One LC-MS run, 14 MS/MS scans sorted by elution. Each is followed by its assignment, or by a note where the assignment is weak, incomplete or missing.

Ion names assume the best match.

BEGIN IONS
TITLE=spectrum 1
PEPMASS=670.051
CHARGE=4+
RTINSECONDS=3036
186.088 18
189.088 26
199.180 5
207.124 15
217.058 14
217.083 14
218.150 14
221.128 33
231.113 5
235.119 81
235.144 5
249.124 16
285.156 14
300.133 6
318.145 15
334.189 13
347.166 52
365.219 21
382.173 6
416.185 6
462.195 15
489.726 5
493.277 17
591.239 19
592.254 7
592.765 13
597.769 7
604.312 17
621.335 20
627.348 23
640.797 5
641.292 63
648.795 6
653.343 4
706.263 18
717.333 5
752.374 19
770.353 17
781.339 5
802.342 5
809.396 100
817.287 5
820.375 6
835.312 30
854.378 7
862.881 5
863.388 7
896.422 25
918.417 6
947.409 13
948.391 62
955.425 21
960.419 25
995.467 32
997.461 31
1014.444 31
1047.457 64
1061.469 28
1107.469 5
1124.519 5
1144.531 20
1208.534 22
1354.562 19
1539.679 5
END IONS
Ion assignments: 347.166: y3+, 462.195: y4+, 591.239: y5+, 706.263: y6+, 835.312: y7+, 948.391: y8+, 1047.457: y9+, 592.765: y10++, 781.339: y21+++, 189.088: b2+, 641.292: b12++, 817.287: y7-H2O+, 318.145: b3-H2O+, 1107.469: b11-H2O+, 334.189: PHV internal
Possible peptides:
  STFTGADNIAM[Oxidation]RDPHVIEDEN[Deamidated]GDR (0.90)
Modified residues: oxidation on M11 and deamidation on N21
Elemental formula: C109H169N33O44S
Matched intensity: 33%

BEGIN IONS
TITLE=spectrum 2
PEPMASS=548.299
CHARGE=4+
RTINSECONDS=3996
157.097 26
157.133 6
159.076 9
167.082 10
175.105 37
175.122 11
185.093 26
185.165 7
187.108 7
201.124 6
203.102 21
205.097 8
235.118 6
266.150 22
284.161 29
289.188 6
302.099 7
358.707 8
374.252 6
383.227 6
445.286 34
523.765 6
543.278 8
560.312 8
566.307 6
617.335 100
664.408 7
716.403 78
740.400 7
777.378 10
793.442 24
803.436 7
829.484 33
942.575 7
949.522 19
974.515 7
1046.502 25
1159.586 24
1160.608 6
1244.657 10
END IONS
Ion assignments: 175.122: y1+, 374.252: y3+, 445.286: y4+, 560.312: y5+, 617.335: y6+, 716.403: y7+, 358.707: y7++, 829.484: y8+, 942.575: y9+, 803.436: y15++, 203.102: b2+, 543.278: y5-NH3+, 185.093: b2-H2O+, 175.105: a2+, 157.097: VG internal, 187.108: SV internal, 266.150: PSV-H2O internal, 284.161: PSV internal, 302.099: N[Deamidated]GE internal, 383.227: PSVV internal
Possible peptides:
  TTPSVVSFKN[Deamidated]GEIIVGDAAKR (0.90)
Modified residues: deamidation on N10
Elemental formula: C96H160N26O32
Matched intensity: 70%

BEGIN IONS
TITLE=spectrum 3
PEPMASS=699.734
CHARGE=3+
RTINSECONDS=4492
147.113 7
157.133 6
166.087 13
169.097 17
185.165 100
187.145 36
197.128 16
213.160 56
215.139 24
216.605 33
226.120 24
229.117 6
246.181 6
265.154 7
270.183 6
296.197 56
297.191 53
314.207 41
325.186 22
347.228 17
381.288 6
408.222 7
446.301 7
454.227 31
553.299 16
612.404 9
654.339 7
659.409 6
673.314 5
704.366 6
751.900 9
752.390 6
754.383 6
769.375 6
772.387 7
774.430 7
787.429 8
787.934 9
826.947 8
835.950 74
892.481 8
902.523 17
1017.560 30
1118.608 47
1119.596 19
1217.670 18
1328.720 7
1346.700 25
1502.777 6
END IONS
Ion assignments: 147.113: y1+, 246.181: y2+, 347.228: y3+, 446.301: y4+, 659.409: y6+, 774.430: y7+, 902.523: y8+, 1017.560: y9+, 1118.608: y10+, 1217.670: y11+, 1346.700: y12+, 1502.777: y14+, 751.900: y14++, 787.429: y15++, 835.950: y16++, 892.481: y17++, 213.160: b2+, 314.207: b3+, 215.139: y4-NH3++, 1328.720: y12-H2O+, 826.947: y16-H2O++, 296.197: b3-H2O+, 185.165: a2+, 169.097: PA internal, 226.120: PAG internal, 229.117: VE internal, 325.186: PAGV internal, 454.227: PAGVE internal, 553.299: PAGVEV internal, 787.934: y15++ isotope
Possible peptides:
  VITLPAGVEVTN[Deamidated]KDNVVTVK (0.99)
Modified residues: deamidation on N12
Elemental formula: C93H161N23O31
Matched intensity: 74%

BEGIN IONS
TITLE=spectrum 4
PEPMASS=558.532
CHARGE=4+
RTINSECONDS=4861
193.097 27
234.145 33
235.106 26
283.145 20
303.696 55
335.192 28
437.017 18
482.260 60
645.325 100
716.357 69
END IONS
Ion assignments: 234.145: y2+, 335.192: y3+, 482.260: y4+, 645.325: y5+, 716.357: y6+, 235.106: YA internal
Possible peptides:
  KQYN[Deamidated]GKFILSDGYAYFTSK (0.80)
  KQYNGKFILSDGYAYFTSK selected as M+1 (0.05)
The extra dalton could be deamidation or an isotope peak.

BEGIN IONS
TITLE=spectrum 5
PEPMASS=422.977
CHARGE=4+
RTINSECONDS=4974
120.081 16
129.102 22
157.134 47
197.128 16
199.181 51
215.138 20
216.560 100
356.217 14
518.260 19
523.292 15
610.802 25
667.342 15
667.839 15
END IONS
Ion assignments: 518.260: y9++, 610.802: y11++, 667.342: y12++, 356.217: b3+, 129.102: y1-H2O+, 199.181: a2+, 667.839: y12++ isotope
Possible peptides:
  LLELNAPGIIVQNEK with a calcium ion in place of two protons (+37.947 Da) (unlocalised) (0.40)

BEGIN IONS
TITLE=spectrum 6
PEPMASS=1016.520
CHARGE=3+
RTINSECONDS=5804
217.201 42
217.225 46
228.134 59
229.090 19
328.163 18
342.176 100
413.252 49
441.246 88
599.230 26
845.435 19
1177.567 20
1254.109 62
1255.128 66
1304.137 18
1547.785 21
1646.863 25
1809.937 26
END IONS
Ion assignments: 845.435: y8+, 1177.567: y11+, 1547.785: y14+, 1646.863: y15+, 1809.937: y16+, 1254.109: y23++, 228.134: b2+, 342.176: b3+, 441.246: b4+, 229.090: NN internal, 599.230: PEDAAD internal
Possible peptides:
  LNNVVPEDAADVYVKLEAFNPGSSVKDR selected as M+1 (0.90)
Modified residues: none
Elemental formula: C134H212N36O45
Matched intensity: 66%

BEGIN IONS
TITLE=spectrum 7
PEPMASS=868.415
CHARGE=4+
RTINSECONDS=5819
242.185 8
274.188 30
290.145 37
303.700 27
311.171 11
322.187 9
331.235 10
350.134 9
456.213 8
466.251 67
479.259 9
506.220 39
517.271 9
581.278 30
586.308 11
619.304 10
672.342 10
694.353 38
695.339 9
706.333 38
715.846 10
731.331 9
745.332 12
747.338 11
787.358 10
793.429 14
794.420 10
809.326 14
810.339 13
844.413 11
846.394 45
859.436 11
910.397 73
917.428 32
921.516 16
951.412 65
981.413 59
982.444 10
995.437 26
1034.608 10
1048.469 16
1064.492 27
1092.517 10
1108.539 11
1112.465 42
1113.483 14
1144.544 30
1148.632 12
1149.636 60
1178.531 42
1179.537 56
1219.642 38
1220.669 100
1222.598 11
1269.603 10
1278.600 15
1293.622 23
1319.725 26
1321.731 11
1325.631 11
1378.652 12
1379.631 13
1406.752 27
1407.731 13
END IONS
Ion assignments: 290.145: y2+, 506.220: y4+, 619.304: y5+, 706.333: y6+, 910.397: y8+, 981.413: y9+, 1112.465: y10+, 242.185: b2+, 586.308: b5+, 1144.544: b11+, 846.394: y8-CH4SO+, 917.428: y9-CH4SO+, 1048.469: y10-CH4SO+
Possible peptides:
  IKTENPGFDAALNTVQSSQADAVMAGM[Oxidation]SITDDR selected as M+1 (0.80)

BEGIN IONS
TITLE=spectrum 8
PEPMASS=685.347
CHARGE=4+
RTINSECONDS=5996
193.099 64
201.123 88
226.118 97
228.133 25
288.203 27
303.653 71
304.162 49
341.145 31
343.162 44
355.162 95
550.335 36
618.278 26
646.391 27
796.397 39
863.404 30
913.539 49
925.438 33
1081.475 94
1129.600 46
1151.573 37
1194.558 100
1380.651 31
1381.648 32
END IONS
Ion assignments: 863.404: y7+, 1081.475: y9+, 1194.558: y10+, 1380.651: y12+, 201.123: b2+, 1381.648: y12+ isotope
Possible peptides:
  SIGSVEVPQEAFLSVLSMDDDDKKK selected as M+1 (0.60)

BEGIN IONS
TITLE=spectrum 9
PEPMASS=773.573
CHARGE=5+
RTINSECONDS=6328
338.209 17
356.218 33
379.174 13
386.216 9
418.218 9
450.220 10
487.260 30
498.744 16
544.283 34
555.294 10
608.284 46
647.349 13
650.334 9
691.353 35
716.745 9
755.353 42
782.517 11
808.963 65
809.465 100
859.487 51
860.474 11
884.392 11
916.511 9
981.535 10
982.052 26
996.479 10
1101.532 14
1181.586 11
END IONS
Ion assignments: 379.174: y3+, 450.220: y4+, 608.284: y6+, 755.353: y7+, 884.392: y8+, 996.479: b8+, 498.744: b8++, 555.294: b9++, 647.349: b11++, 386.216: y4-CH4SO+, 487.260: y5-CH4SO+, 544.283: y6-CH4SO+, 691.353: y7-CH4SO+, 338.209: ELL-H2O internal, 356.218: ELL internal
Possible peptides:
  LPDYLHQELLAMDEKTKEDAFYTNLEFGTAGM[Oxidation]R selected as M+1 (0.85)
Modified residues: oxidation on M32
Elemental formula: C171H260N42O56S2
Matched intensity: 49%

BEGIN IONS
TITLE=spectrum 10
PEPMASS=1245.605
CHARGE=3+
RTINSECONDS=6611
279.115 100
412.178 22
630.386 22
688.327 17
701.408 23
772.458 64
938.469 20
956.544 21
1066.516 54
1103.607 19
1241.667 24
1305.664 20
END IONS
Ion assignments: 630.386: y5+, 701.408: y6+, 772.458: y7+, 1103.607: y10+, 1305.664: y12+, 279.115: b2+, 1241.667: y12-CH4SO+, 412.178: PNAE internal, 688.327: PNAEYL internal
Possible peptides:
  FMLPNAEYLIHQPMGGTGGGTQQSDM[Oxidation]AIAAEQLLK selected as M+1 (0.50)

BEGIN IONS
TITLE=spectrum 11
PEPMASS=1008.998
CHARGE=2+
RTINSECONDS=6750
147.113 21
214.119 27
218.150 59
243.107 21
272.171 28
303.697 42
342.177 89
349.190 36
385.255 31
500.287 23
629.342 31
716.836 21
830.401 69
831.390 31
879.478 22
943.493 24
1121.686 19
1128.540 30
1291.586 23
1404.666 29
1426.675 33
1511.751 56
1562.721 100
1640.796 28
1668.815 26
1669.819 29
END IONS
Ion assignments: 147.113: y1+, 218.150: y2+, 349.190: y3+, 1291.586: y11+, 1404.666: y12+, 1562.721: y14+, 214.119: b2+, 342.177: b3+, 1426.675: b13+, 1668.815: b15+, 243.107: NQ internal, 1669.819: b15+ isotope
Possible peptides:
  VNQIGTLTETFEAIEMAK, carrying a sodium ion in place of a proton (+21.982 Da) at an undetermined site (0.90)

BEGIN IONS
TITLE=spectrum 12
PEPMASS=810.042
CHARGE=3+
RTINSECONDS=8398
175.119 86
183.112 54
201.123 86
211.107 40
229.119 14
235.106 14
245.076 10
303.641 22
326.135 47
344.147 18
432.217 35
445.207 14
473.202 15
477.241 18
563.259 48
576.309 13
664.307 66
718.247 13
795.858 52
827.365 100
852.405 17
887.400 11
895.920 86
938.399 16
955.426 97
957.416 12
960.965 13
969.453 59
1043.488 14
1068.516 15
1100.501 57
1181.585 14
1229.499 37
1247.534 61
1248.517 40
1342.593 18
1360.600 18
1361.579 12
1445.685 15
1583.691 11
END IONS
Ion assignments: 175.119: y1+, 432.217: y4+, 563.259: y5+, 664.307: y6+, 827.365: y7+, 955.426: y8+, 1068.516: y9+, 1181.585: y10+, 795.858: y14++, 852.405: y15++, 895.920: y16++, 969.453: y17++, 1100.501: y19++, 229.119: b2+, 344.147: b3+, 1247.534: b11+, 1360.600: b12+, 938.399: y8-NH3+, 887.400: y16-NH3++, 211.107: b2-H2O+, 326.135: b3-H2O+, 473.202: b4-H2O+, 1229.499: b11-H2O+, 1342.593: b12-H2O+, 201.123: a2+, 235.106: FS internal
Possible peptides:
  EVDFFSIGTNDLIQYTMAADR and a sodium ion in place of a proton (+21.982 Da), position not fixed by the fragments (0.90)

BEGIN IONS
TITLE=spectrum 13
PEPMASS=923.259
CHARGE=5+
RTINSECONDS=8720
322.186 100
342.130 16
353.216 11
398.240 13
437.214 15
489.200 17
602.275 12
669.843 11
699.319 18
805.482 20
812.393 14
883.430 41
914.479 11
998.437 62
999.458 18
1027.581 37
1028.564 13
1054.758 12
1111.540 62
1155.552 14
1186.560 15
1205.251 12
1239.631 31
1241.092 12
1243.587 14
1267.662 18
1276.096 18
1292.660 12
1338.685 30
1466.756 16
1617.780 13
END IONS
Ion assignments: 322.186: y2+, 437.214: y3+, 699.319: y5+, 812.393: y6+, 883.430: y7+, 1111.540: y9+, 1239.631: y10+, 1243.587: y21++, 398.240: b4+, 342.130: PDE internal, 489.200: PDEF internal
Possible peptides:
  ANVLPDEFLLSHSLQAFDKEGNLNDLDTFQKLDAIFDDFR selected as M+1 (0.50)

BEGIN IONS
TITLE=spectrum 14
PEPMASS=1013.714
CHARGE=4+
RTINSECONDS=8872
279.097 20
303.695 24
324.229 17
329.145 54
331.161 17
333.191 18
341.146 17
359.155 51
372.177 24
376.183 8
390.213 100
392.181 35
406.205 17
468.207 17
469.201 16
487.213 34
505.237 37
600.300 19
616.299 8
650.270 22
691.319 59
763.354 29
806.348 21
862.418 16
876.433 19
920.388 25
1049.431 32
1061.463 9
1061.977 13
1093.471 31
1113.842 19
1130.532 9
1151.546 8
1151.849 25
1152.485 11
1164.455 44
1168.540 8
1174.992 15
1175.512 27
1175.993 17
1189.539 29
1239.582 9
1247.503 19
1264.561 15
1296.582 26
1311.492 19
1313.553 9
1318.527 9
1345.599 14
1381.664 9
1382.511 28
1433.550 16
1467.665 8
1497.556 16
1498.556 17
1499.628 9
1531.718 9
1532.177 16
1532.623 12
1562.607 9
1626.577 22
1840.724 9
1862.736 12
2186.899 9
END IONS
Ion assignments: none
Possible peptides: not identified

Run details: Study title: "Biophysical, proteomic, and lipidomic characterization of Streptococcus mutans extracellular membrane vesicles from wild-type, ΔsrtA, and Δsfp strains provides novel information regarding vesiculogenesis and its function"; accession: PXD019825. The origin of the sample is Streptococcus mutans serotype C. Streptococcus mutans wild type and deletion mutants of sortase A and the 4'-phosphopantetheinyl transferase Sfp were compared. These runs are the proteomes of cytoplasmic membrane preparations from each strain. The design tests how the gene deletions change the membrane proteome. The sample: material: cytoplasmic membrane; medium: Terleckyj defined medium; genotype: sfp deletion. Enzymatic digestion was performed using trypsin. Mass spectrometer: Q Exactive HF.